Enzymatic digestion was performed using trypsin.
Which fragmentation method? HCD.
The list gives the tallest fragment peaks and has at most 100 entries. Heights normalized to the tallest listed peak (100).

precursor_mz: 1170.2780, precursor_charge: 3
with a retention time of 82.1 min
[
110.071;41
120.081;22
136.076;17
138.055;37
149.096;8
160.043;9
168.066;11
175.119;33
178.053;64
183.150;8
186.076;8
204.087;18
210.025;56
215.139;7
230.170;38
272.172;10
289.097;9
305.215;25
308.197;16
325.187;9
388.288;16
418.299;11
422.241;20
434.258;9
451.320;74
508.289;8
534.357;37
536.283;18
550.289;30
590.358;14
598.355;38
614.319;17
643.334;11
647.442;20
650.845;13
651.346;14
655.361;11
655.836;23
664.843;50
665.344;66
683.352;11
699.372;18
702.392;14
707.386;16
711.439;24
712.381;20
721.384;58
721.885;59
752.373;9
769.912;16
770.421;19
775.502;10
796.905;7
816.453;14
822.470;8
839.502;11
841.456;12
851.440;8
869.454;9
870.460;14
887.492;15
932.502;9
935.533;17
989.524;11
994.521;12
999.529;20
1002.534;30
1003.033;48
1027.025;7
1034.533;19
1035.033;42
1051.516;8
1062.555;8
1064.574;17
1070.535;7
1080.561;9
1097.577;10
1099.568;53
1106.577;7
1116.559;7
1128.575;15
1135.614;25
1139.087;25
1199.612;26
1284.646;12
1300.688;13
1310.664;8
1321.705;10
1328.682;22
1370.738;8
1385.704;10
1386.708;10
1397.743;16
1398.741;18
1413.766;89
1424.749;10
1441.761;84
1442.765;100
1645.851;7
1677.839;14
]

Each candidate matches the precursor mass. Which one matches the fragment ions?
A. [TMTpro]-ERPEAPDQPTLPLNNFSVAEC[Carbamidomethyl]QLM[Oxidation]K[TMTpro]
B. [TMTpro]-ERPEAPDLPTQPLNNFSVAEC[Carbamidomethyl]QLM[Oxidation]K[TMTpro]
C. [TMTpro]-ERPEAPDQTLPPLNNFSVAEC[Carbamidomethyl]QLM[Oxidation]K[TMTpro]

Answer: C ([TMTpro]-ERPEAPDQTLPPLNNFSVAEC[Carbamidomethyl]QLM[Oxidation]K[TMTpro]). b and y ion matches: 17 for A, 17 for B and 22 for C.

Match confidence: 99%
What each peak is:
120.081	Imm-F
305.215	tag ion
308.197	int. LPP
325.187	int. PLN
422.241	int. PPLN
434.258	b1
451.320	y1
534.357	y2-CH4SO
536.283	int. PPLNN
550.289	b7++
590.358	b2
598.355	y2
614.319	b8++
647.442	y3-CH4SO
655.836	b9-H2O++
664.843	b9++
665.344	b9++ isotope
683.352	int. PPLNNF
711.439	y3
712.381	b10-H2O++
721.384	b10++
721.885	b10++ isotope
769.912	b11++
775.502	y4-CH4SO
816.453	b4
822.470	y4-NH3
839.502	y4
870.460	b5-NH3
887.492	b5
935.533	y5-CH4SO
999.529	y5
1002.534	y15-CH4SO++
1003.033	y15-CH4SO++ isotope
1034.533	y15++
1035.033	y15++ isotope
1062.555	b16++
1064.574	y6-CH4SO
1099.568	b7
1128.575	y6
1135.614	y7-CH4SO
1199.612	y7
1300.688	a9
1310.664	b9-H2O
1321.705	y9-CH4SO
1328.682	b9
1385.704	y9
1386.708	y9 isotope
1413.766	a10
1441.761	b10
1442.765	b10 isotope